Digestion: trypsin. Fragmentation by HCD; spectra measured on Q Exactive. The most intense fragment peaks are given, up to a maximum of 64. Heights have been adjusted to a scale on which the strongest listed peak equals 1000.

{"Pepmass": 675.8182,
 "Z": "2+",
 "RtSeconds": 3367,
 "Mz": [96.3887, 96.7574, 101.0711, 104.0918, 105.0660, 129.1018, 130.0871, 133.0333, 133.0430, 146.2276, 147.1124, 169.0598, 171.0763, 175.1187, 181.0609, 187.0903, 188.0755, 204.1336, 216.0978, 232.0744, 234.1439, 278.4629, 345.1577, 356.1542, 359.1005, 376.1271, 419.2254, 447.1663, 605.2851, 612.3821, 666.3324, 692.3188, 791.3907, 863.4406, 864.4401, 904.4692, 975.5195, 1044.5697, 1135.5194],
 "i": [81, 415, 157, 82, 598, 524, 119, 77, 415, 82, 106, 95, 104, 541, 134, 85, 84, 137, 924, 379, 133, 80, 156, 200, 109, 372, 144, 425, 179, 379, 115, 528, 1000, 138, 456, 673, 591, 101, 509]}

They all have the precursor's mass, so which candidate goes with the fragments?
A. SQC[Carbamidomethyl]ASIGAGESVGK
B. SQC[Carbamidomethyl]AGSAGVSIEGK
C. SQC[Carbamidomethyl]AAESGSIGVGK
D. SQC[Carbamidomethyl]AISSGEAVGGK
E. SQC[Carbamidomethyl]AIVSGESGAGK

Which one? E, SQC[Carbamidomethyl]AIVSGESGAGK. Matching b and y ions: 8 for A, 8 for B, 8 for C, 9 for D and 12 for E.

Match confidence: 0.99
Annotation: 791.3907 y9 | 216.0978 b2 | 904.4692 y10 | 975.5195 y11 | 692.3188 y8 | 129.1018 y1-H2O | 1135.5194 y12 | 447.1663 b4 | 133.0430 Imm-C(cam) | 232.0744 internal C[Carbamidomethyl]A | 376.1271 b3 | 605.2851 y7 | 101.0711 Imm-Q | 345.1577 internal C[Carbamidomethyl]AI | 419.2254 y5 | 204.1336 y2 | 130.0871 y1-NH3 | 359.1005 b3-NH3 | 147.1124 y1